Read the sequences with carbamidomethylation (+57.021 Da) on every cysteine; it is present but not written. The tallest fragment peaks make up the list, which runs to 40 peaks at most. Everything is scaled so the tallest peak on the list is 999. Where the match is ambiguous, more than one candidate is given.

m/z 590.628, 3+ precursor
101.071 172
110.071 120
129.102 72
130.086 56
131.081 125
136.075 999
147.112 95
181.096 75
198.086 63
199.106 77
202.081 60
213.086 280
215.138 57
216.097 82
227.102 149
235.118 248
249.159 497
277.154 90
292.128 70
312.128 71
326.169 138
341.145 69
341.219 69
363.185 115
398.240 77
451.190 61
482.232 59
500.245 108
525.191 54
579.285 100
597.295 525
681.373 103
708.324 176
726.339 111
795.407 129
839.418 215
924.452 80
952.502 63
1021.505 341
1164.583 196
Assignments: 147.112 y1, 341.219 y3, 398.240 y4, 681.373 y6, 795.407 y7, 924.452 y8, 1021.505 y9, 129.102 y1-H2O, 130.086 y1-NH3
Rank 1: SLNFLSSPENPWGPPK (prob. 0.90)
Modified residues: none; Chemical formula: C82H120N20O24; Calculated mass: 1768.8784 Da; Protein: Eukaryotic translation initiation factor 3 subunit D (DASC09_011560, A0AAV5QGI7); Position in protein: 7-22

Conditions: Source organism: Saccharomycopsis capsularis. Sample conditions: strain: NRRL Y-17639; genotype: wild type; material: cells; medium: YPD agar; time: vegetative growth, 3 days. Proteolytic enzyme: trypsin. Acquired on Q Exactive. Multiply charged fragments may be listed at their singly charged m/z, since the data were charge-deconvoluted.